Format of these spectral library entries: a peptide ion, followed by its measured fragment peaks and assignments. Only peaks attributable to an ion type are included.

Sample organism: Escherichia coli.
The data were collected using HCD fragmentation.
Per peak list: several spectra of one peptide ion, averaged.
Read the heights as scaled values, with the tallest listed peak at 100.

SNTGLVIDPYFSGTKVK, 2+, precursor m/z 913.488
202.082 36 b2
216.098 9 int(NT)
270.185 8 int(GLV)
272.160 19 int(TGL)
303.128 11 b3
342.140 29 b4-H2O
343.118 10 b4-NH3
360.150 34 b4
371.223 8 int(TGLV)
445.237 25 a5
455.224 14 b5-H2O
473.235 40 b5
532.339 15 y5
554.291 10 b6-H2O
555.275 15 b6-NH3
572.302 12 b6
619.378 15 y6
1026.561 100 y9
1141.583 52 y10
1254.660 82 y11
1353.733 36 y12
1523.825 12 y14
Match confidence: 99%

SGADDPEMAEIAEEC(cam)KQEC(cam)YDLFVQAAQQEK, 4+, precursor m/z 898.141
257.124 11 int(QQ)
258.144 15 y2-H2O
276.155 15 y2
279.097 12 int(YD)
331.125 18 b4
358.143 12 int(PEM)
386.205 25 y3-H2O
387.187 24 y3-NH3
392.701 18 y7-H2O++
404.214 29 y3
428.141 11 b5-H2O
439.128 26 int(C(cam)YD)
446.151 39 b5
514.261 18 y4-H2O
515.247 26 y4-NH3
532.273 27 y4
558.223 14 int(PEMAE)
603.309 91 y5
672.242 12 b7
674.346 100 y6
784.392 16 y7-H2O
785.382 66 y7-NH3
802.405 87 y7
803.281 18 b8
874.324 17 b9
901.475 74 y8
985.352 13 b10-H2O
1003.364 38 b10
1048.541 42 y9
1116.448 22 b11
1214.962 19 b21++
Match confidence: 99%

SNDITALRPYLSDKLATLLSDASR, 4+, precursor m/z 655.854
185.056 19 b2-NH3
201.123 24 int(LS)
202.082 51 b2
230.077 9 int(ND)
300.082 25 b3-NH3
317.109 90 b3
333.188 32 y3
442.278 13 int(TALR)
448.215 16 y4
535.247 73 y5
648.331 79 y6
697.393 11 y19+++
725.070 12 b20+++
731.074 38 y20+++
761.415 46 y7
768.770 10 y21+++
807.112 16 y22+++
844.452 9 b15++
862.463 81 y8
875.475 10 y16++
933.500 100 y9
1046.584 40 y10
Match confidence: 99%